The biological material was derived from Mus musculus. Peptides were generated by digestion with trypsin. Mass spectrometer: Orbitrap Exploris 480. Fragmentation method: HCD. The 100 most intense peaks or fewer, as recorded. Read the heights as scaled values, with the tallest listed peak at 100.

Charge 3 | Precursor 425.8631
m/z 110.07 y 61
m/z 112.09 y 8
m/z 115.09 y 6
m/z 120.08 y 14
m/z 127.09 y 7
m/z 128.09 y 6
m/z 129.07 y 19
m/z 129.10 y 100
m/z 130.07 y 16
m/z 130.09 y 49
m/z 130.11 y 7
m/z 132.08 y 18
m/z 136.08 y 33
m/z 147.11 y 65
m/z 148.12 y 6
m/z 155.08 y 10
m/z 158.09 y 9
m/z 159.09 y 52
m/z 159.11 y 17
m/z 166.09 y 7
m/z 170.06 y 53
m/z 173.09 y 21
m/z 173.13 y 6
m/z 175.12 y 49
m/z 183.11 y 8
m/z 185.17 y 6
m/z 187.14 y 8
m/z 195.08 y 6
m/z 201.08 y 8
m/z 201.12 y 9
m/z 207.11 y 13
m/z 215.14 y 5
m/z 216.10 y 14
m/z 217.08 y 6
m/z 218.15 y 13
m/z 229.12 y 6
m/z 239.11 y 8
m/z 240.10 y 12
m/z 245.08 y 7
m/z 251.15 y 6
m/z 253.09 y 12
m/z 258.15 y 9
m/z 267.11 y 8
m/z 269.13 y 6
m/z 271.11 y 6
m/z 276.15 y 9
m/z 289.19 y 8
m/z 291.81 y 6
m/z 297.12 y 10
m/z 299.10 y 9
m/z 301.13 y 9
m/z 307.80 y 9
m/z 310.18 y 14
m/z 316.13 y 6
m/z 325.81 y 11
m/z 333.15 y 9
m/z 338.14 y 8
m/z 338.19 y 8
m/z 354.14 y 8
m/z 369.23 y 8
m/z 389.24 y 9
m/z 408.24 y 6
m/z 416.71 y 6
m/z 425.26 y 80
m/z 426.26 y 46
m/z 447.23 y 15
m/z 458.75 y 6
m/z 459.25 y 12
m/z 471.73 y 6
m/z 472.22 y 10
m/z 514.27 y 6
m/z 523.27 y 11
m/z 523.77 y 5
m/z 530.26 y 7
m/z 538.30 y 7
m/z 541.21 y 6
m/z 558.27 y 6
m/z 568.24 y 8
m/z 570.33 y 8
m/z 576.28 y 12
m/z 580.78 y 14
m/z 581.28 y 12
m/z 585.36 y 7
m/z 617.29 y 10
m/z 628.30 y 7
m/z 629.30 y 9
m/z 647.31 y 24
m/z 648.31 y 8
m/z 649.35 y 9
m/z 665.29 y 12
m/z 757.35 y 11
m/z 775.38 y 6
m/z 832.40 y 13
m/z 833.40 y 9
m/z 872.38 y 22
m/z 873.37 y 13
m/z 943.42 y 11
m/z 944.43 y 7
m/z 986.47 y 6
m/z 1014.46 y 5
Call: WEQGGAAEHYK
Confidence: secure
Error: -0.4 ppm
Cleavages seen: 8 of 10
Neutral mass: 1274.567 Da
Residues whose order the peaks leave open: W1-E2, G5-A6
Marked peaks: y1 (147.11), y2 (310.18), y3 (447.23), y4 (576.28), y5 (647.31), y7 (775.38), y8 (832.40), b2 (316.13), y1-H2O (129.10), y1-NH3 (130.09), y4-H2O (558.27), y5-H2O (629.30), y7-H2O (757.35), y9-NH3 (943.42), y9-H2O 2+ (471.73), y9-NH3 2+ (472.22), b5-NH3 (541.21), imm(H) (110.07), imm(Y) (136.08), imm(W) (159.09), y1-H2O iso1 (130.11), y1 iso1 (148.12), y5 iso1 (648.31), y8 iso1 (833.40)